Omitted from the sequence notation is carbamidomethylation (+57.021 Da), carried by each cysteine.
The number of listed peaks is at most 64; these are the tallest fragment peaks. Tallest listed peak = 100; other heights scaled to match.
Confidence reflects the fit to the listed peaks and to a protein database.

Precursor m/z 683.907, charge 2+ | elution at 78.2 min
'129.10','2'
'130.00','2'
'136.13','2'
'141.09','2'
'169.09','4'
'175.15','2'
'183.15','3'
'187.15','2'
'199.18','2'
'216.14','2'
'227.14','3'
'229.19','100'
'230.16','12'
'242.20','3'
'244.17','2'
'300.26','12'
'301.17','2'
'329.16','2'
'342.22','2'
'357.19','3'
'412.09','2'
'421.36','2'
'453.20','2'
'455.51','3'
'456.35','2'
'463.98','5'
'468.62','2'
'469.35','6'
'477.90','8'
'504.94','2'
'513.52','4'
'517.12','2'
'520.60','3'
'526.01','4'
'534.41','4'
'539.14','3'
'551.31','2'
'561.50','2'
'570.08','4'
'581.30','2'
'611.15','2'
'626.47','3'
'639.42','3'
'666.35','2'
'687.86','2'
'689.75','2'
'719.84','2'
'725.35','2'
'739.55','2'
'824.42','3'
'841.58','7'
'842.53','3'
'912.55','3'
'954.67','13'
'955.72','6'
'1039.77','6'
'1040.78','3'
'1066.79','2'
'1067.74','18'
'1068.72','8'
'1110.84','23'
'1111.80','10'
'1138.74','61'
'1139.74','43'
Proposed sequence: LDRLQSQLLAPL - 99%
Modified residues: none
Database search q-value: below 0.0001
Species: Toxoplasma gondii
Stretches of unproven order: L1-D2, R3-Q5, S6-Q7, A10-L12
Explained peaks:
m/z 229.19: y2 or b2
m/z 300.26: y3
m/z 477.90: b8^2
m/z 626.47: b5
m/z 824.42: b7-NH3
m/z 841.58: b7
m/z 842.53: b7+i
m/z 954.67: b8
m/z 955.72: b8+i
m/z 1067.74: b9
m/z 1068.72: b9+i
m/z 1138.74: y10
m/z 1139.74: y10+i

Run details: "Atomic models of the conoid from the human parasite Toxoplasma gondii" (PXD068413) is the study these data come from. The biological source of the sample is Toxoplasma gondii. The protease used was trypsin. The instrument was Orbitrap Eclipse. Fragments were measured at unit resolution, so match them within 0.5 m/z.